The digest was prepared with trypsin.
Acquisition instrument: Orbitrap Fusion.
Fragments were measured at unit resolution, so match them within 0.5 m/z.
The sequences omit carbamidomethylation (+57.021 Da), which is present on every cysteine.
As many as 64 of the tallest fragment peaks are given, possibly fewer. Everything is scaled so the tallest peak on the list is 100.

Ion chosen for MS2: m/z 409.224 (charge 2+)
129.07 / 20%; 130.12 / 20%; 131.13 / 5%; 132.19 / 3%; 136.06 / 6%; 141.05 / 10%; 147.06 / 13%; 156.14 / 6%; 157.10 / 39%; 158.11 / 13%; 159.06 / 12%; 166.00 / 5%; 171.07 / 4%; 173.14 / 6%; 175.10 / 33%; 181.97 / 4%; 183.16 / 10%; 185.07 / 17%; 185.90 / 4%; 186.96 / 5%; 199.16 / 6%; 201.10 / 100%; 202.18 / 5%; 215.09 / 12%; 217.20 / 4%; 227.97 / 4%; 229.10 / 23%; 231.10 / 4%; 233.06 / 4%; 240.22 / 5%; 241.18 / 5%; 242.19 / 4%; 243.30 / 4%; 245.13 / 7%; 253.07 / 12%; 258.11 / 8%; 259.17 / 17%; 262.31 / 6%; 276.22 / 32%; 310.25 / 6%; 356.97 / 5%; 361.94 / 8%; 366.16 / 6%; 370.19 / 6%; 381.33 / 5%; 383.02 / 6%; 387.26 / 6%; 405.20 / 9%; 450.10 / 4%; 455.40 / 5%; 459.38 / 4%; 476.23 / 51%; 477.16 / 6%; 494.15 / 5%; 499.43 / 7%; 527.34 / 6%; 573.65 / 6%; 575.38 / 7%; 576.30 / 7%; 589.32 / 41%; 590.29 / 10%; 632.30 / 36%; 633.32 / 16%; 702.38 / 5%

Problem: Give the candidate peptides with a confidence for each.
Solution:
  DLLAETR (0.99)

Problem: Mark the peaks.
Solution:
157.10  y1-H2O
175.10  y1
201.10  a2
229.10  b2
258.11  y2-H2O
259.17  y2-NH3
276.22  y2
387.26  y3-H2O
405.20  y3
476.23  y4
477.16  y4 M+1
589.32  y5
590.29  y5 M+1
702.38  y6

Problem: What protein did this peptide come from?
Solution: ElaA protein (MSMEG_2614, A0QVL3), residues 44 to 50.

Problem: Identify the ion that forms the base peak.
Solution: Ion: a2. m/z: 201.10. Corresponds to the first 2 residues (DL), charge 1+, minus CO.

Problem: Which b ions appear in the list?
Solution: b2.

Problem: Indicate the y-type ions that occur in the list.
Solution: y1, y2, y3, y4, y5 and y6.